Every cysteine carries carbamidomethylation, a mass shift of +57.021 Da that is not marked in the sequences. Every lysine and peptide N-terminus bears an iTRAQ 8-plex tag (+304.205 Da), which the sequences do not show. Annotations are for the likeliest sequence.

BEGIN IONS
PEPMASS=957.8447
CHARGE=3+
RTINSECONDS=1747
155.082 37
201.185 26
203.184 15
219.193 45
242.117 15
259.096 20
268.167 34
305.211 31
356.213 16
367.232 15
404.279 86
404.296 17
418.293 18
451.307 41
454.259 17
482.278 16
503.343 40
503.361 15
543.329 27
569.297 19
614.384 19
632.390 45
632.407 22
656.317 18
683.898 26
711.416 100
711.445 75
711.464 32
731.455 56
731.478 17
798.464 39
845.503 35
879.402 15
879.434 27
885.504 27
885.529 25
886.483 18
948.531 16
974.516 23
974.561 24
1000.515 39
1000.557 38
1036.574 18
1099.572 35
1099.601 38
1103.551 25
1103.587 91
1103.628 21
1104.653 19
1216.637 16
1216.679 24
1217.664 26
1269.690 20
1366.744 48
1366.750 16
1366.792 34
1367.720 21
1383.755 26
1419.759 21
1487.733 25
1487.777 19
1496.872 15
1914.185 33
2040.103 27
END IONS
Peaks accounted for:
614.384,y2+
711.445,y3+
798.464,y4+
885.504,y5+
1000.515,y6+
1099.601,y7+
1269.690,y9+
1366.750,y10+
404.279,b1+
503.343,b2+
632.390,b3+
731.455,b4+
845.503,b5+
974.561,b6+
1103.587,b7+
1216.679,b8+
1487.733,b11-NH3+
268.167,PGL internal
367.232,PGLV internal
305.211,whole tag
Assignment: VVEVNEELNSSPGLVN(+0.98)SSPYK via the M+1 peak, probability 65%; else VVEVNEELN(+0.98)SSPGLVN(+0.98)SSPYK, probability 25%
The extra dalton could be deamidation or an isotope peak.
Protein's organism: Arachis hypogaea

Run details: Organism of origin: Arachis hypogaea. Recorded for this sample: run type: fraction series; material: shell; extract: high-pH reversed-phase peptide fraction; itraq channels: mixed treatment conditions. The digestion used trypsin. Instrument of acquisition: TripleTOF 5600.